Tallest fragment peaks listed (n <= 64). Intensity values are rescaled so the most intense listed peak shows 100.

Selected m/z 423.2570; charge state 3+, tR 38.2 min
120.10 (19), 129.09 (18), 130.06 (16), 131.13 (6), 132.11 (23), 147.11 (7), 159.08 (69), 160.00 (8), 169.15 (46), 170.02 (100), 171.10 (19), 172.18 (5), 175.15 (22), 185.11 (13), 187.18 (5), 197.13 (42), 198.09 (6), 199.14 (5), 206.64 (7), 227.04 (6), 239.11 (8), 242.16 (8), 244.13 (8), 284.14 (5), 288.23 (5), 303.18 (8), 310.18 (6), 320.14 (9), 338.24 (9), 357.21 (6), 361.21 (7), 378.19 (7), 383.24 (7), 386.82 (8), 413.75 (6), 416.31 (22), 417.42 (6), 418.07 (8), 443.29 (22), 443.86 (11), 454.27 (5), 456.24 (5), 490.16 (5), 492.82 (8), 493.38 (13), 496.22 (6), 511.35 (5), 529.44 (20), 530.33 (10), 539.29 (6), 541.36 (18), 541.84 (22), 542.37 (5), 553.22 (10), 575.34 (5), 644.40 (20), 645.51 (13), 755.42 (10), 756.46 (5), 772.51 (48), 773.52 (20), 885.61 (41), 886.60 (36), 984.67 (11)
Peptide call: WPVIQDILKR
Probability: 0.99
Mods: none | Calculated mass: 1266.7448 Da | Mass error: +3.4 ppm | Matched intensity: 38% | Organism: Nitrosopumilus maritimus
Interpreted peaks:
120.10 19 n/a
129.09 18 n/a
130.06 16 n/a
131.13 6 n/a
132.11 23 n/a
147.11 7 n/a
159.08 69 imm W
160.00 8 n/a
169.15 46 n/a
170.02 100 n/a
171.10 19 n/a
172.18 5 n/a
175.15 22 y1
185.11 13 n/a
187.18 5 n/a
197.13 42 n/a
198.09 6 n/a
199.14 5 n/a
206.64 7 n/a
227.04 6 n/a
239.11 8 n/a
242.16 8 n/a
244.13 8 n/a
284.14 5 b2
288.23 5 n/a
303.18 8 y2
310.18 6 n/a
320.14 9 n/a
338.24 9 n/a
357.21 6 n/a
361.21 7 n/a
378.19 7 n/a
383.24 7 b3
386.82 8 y6^2
413.75 6 n/a
416.31 22 y3
417.42 6 y3 M+1
418.07 8 n/a
443.29 22 y7^2
443.86 11 n/a
454.27 5 n/a
456.24 5 n/a
490.16 5 n/a
492.82 8 y8^2
493.38 13 n/a
496.22 6 b4
511.35 5 y4-H2O
529.44 20 y4
530.33 10 n/a
539.29 6 n/a
541.36 18 y9^2
541.84 22 n/a
542.37 5 n/a
553.22 10 n/a
575.34 5 n/a
644.40 20 y5
645.51 13 n/a
755.42 10 n/a
756.46 5 n/a
772.51 48 y6
773.52 20 y6 M+1
885.61 41 y7
886.60 36 n/a
984.67 11 y8

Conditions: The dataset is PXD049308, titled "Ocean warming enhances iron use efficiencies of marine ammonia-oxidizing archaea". Sample species: Nitrosopumilus maritimus SCM1. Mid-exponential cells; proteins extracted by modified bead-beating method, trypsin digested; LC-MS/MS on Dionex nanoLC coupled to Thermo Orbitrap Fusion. Sample conditions: strain: SCM1; material: whole cells; medium: trace metal clean medium with 1 mM ammonia. The proteins underwent trypsin digestion. For these measurements the instrument was Orbitrap Fusion. Fragment m/z values are accurate only to about 0.5.